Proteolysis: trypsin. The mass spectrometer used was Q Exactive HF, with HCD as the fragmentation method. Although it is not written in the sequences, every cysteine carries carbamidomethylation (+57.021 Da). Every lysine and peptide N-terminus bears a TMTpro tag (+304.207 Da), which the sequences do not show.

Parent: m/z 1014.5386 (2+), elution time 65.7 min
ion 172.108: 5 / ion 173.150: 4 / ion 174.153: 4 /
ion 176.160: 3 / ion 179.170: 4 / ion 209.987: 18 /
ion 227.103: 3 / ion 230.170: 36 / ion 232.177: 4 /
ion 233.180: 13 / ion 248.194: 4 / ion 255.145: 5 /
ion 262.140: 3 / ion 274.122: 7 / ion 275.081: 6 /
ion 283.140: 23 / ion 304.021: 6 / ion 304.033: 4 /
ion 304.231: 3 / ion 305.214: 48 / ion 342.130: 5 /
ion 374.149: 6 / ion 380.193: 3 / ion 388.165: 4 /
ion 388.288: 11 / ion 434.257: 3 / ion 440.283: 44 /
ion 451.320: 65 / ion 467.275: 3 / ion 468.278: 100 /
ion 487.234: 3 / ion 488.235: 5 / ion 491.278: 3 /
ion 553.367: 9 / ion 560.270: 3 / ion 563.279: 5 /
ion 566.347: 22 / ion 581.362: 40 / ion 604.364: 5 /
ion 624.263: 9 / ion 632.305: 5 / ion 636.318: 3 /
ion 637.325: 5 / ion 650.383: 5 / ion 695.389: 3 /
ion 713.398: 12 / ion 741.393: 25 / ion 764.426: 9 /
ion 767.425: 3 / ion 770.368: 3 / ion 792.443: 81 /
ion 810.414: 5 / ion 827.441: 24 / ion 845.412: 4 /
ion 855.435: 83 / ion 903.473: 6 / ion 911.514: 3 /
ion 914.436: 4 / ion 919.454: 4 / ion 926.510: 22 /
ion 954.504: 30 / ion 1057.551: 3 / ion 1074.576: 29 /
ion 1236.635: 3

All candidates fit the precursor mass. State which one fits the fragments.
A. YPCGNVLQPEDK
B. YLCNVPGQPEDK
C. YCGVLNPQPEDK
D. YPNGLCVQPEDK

Answer: B
In terms of matched b and y ions, the counts are 6 for A, 11 for B, 6 for C and 6 for D.

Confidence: 99%
Assignments: 451.320 y1+, 566.347 y2+, 695.389 y3+, 792.443 y4+, 1074.576 y7+, 468.278 b1+, 581.362 b2+, 741.393 b3+, 855.435 b4+, 954.504 b5+, 1236.635 b8+, 903.473 y5-NH3+, 1057.551 y7-NH3+, 440.283 a1+, 553.367 a2+, 713.398 a3+, 827.441 a4+, 926.510 a5+, 227.103 int PE, 274.122 int LC, 275.081 int CN, 283.140 int PGQ, 342.130 int PED, 374.149 int CNV, 380.193 int PGQP, 388.165 int LCN, 487.234 int LCNV, 624.263 int PGQPED, 305.214 whole tag